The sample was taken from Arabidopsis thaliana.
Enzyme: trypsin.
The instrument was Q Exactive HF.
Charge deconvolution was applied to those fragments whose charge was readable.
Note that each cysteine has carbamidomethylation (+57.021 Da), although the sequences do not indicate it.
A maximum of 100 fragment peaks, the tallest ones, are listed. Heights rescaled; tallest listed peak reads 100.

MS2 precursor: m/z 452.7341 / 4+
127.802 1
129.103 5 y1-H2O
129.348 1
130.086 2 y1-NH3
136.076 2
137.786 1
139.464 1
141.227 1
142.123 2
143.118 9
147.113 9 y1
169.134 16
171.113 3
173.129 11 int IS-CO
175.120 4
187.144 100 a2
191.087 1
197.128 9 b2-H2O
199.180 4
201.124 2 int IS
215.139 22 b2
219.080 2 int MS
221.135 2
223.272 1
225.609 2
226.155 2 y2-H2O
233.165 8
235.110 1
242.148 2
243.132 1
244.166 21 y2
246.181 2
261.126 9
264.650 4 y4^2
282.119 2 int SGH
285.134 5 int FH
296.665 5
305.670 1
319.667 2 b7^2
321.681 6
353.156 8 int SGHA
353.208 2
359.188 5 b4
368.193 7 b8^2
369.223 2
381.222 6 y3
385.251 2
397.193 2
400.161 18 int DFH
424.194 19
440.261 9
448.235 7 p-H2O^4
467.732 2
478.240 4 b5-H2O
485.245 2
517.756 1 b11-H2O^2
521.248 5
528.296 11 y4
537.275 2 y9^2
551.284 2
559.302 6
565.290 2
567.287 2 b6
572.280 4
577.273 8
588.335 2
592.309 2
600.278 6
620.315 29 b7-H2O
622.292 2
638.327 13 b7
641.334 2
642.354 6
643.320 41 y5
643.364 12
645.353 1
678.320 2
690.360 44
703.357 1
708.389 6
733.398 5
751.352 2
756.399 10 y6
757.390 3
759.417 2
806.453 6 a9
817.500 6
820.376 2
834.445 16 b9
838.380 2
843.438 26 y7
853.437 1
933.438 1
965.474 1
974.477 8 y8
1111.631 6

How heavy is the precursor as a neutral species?
The calculation (m/z − 1.00728) × 4 returns 1806.907 Da.

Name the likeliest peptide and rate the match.
1. TISGHAAPVMSIDFHPK [very strong]

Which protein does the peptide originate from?
Transcriptional corepressor LEUNIG_HOMOLOG (LUH, O48847), residues 590 to 606; the same sequence is also encoded elsewhere (other genes: 3).